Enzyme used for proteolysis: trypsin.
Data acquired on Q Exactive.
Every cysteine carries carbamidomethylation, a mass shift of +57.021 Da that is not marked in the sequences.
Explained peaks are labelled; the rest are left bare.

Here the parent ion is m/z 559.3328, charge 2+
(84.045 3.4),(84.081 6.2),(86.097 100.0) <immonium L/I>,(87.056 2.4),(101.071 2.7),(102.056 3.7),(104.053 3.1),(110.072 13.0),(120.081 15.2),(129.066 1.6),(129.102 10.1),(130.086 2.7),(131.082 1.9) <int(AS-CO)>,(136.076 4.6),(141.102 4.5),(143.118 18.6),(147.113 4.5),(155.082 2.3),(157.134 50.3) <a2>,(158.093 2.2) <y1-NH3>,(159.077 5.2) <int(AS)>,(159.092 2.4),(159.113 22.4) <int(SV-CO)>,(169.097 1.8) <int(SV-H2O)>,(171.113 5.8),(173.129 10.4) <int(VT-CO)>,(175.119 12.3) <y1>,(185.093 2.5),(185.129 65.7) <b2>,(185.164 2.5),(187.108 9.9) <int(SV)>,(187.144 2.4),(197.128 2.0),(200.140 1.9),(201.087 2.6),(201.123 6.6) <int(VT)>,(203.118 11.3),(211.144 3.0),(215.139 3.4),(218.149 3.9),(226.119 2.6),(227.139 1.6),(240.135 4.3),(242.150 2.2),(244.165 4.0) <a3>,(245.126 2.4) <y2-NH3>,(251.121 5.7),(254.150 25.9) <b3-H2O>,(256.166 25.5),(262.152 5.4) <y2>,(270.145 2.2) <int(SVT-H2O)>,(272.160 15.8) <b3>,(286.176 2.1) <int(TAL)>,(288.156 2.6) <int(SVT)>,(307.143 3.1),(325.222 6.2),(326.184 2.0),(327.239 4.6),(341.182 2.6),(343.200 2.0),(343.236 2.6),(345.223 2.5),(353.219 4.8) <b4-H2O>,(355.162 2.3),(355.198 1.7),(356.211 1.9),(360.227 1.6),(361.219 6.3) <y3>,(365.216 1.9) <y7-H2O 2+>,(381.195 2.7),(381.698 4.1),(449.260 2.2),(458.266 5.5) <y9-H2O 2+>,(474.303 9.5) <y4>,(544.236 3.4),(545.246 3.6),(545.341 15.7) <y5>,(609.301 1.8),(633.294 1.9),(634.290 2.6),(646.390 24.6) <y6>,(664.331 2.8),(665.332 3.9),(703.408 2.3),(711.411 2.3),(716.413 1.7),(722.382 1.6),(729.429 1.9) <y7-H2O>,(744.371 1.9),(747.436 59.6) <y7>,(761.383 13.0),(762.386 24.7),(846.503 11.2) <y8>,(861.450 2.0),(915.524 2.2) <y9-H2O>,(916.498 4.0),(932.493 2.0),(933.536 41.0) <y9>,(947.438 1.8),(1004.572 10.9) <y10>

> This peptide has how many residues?
The peptide has 11 residues.

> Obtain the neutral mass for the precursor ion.
Neutral mass = 2 × (m/z − 1.00728) = 1116.651 Da.

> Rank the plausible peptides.
LASVTTALVSR (very strong, 99%)

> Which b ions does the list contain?
b2 and b3.